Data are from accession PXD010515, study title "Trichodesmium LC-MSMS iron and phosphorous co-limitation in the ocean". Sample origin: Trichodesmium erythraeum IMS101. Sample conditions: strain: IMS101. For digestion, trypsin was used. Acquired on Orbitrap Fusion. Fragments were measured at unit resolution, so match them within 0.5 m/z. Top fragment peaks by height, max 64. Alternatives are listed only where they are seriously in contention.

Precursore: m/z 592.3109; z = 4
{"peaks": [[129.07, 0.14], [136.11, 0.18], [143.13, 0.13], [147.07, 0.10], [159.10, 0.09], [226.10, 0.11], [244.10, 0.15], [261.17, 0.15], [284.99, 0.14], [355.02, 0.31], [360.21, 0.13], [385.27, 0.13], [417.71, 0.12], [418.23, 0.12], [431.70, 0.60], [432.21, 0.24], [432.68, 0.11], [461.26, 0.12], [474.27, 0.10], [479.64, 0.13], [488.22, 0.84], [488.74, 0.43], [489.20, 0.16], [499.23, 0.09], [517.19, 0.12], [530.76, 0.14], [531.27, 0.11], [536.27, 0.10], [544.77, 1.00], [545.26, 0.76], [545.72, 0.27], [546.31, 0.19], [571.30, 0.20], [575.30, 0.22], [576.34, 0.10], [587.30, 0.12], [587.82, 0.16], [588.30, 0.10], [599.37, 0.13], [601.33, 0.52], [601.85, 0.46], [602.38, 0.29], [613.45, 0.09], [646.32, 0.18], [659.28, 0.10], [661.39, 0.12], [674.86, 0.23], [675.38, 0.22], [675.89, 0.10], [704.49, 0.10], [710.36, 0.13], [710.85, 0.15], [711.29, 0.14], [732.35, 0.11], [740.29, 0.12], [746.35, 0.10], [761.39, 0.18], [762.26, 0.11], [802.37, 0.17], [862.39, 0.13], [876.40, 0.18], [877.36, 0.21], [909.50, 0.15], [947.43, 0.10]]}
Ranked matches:
1. RTNAQPGHLLLFAADDANTVNK [0.99]
Mods: none; Error: +0.3 ppm; Bond coverage: 15 of 21; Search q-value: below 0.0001; Protein match: Aspartate--tRNA(Asp/Asn) ligase (aspS, Q112K0); Position in protein: 392-413; Measured neutral mass: 2365.214 Da; Residues whose order the peaks leave open: R1-Q5, P6-H8
Annotated peaks:
m/z 147.07: y1
m/z 261.17: y2
m/z 360.21: y3
m/z 461.26: y4
m/z 575.30: y5
m/z 646.32: y6
m/z 761.39: y7
m/z 876.40: y8
m/z 947.43: y9
m/z 571.30: b5
m/z 862.39: b8
m/z 431.70: b8^2
m/z 488.22: b9^2
m/z 544.77: b10^2
m/z 601.33: b11^2
m/z 674.86: b12^2
m/z 710.85: b13^2
m/z 244.10: y2-17
m/z 129.07: a1 or y1-18
m/z 474.27: y9^2 or b13^3
m/z 587.82: prec-18^4
m/z 576.34: y5 13C
m/z 762.26: y7 13C